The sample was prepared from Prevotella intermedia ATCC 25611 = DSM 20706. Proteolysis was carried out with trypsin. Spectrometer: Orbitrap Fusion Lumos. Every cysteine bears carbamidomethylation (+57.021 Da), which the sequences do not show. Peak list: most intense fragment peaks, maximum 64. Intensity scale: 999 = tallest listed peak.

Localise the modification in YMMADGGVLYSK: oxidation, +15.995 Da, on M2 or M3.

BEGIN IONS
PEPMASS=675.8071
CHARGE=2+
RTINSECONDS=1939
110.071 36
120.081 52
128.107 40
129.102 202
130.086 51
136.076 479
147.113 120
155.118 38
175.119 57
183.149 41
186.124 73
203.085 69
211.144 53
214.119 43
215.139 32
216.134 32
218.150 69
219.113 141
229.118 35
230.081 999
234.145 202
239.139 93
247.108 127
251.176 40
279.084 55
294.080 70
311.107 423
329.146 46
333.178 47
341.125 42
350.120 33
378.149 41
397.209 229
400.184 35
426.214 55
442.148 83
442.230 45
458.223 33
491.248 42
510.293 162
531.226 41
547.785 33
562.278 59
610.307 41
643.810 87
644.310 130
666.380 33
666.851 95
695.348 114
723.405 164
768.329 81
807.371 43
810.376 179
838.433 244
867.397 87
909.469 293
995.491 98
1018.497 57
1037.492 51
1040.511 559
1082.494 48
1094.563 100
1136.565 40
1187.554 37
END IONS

The residue carrying it is M2: YM[+15.9949]MADGGVLYSK. b2 at 311.107 and y10 at 1040.511 can be explained by M2 but not by M3.

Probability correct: 99%
Annotated peaks:
mz,ion
147.113,y1
234.145,y2
397.209,y3
510.293,y4
666.380,y6
723.405,y7
838.433,y8
909.469,y9
1040.511,y10
1187.554,y11
311.107,b2
442.148,b3
129.102,y1-H2O
130.086,y1-NH3
216.134,y2-H2O
247.108,b2-CH4SO
378.149,b3-CH4SO
643.810,parent-CH4SO++
203.085,MA internal
214.119,GGV internal
279.084,M[+15.9949]M internal
329.146,DGGV internal
350.120,M[+15.9949]MA internal
136.076,immonium Y
644.310,parent-CH4SO++ isotope